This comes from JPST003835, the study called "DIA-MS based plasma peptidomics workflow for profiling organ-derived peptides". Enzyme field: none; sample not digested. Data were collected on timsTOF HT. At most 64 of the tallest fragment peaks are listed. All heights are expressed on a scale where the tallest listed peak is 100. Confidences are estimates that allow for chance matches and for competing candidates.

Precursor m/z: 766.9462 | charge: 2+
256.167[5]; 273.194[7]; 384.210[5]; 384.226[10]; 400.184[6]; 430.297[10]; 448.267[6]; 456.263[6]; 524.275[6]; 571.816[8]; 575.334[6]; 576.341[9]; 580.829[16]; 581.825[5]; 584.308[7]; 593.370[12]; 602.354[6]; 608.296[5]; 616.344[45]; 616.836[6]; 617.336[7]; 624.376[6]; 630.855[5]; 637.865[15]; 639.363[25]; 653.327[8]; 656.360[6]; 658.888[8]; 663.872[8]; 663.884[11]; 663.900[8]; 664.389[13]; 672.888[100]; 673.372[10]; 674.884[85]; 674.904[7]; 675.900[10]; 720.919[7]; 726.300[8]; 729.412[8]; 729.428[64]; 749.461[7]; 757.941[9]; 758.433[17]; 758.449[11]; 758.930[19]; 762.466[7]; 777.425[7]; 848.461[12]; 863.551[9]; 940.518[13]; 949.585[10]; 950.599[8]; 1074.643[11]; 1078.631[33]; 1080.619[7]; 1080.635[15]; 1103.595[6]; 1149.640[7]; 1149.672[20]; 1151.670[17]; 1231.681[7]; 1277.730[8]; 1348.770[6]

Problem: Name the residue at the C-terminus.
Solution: Glycine (G).

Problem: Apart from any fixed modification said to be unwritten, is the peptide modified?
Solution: No, none.

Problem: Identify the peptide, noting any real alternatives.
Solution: AIAQAESLRYKLLG
Confidence: 0.99

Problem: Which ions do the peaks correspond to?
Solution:
ion	m/z
y4	430.297
y5	593.370
y6	749.461
y8	949.585
y9	1078.631
y10	1149.672
y10^2+	575.334
y11	1277.730
y11^2+	639.363
y12	1348.770
y12^2+	674.884
b3	256.167
b4	384.226
b6	584.308
b9	940.518
b10	1103.595
b11	1231.681
b11^2+	616.344
b12^2+	672.888
b13^2+	729.428
y5-NH3	576.341
y11-NH3^2+	630.855
b7-H2O	653.327
b12-H2O^2+	663.884
b13-NH3^2+	720.919
precursor-H2O^2+	757.941
precursor-NH3^2+	758.433
internal AQAE	400.184
internal RYK	448.267
b12-H2O^2+ isotope	664.389
precursor-H2O^2+ isotope	758.449
precursor-NH3^2+ isotope	758.930

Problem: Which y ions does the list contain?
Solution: y4, y5, y6, y8, y9, y10, y11 and y12.

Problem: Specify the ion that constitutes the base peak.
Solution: For m/z 672.888, the assignment is b12^2+: the first 12 residues (AIAQAESLRYKL), charge 2+.

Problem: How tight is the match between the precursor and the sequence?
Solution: The expected m/z is 766.9434, making the error +3.7 ppm.